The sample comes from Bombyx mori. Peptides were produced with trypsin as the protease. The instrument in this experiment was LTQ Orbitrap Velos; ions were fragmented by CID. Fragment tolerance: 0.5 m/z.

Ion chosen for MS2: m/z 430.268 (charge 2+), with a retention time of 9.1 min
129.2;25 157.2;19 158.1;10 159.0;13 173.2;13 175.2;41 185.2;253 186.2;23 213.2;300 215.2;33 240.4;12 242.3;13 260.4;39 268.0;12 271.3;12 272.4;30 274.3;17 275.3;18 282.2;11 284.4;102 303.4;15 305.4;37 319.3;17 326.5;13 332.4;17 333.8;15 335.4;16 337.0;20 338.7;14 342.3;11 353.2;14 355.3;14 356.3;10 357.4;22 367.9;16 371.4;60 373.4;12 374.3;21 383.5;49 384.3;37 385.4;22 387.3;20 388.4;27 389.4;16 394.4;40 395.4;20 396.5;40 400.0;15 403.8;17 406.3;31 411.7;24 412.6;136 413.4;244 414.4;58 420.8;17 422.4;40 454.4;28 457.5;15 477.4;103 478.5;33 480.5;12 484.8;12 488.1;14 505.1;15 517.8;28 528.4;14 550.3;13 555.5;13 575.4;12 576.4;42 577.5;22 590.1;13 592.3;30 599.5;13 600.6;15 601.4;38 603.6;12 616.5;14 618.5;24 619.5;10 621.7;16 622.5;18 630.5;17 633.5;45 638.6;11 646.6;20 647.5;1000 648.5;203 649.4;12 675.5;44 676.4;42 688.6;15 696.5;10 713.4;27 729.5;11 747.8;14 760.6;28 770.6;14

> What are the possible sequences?
VIAVATGTK
Probability correct: 99%

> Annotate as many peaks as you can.
y1-H2O: 129.2
a2: 185.2
b2: 213.2
b3: 284.4
y3: 305.4
b4: 383.5
y4-H2O: 388.4
y4: 406.3
b5: 454.4
y5: 477.4
y5 iso1: 478.5
y6: 576.4
y7: 647.5
y7 iso1: 648.5
b8: 713.4
y8: 760.6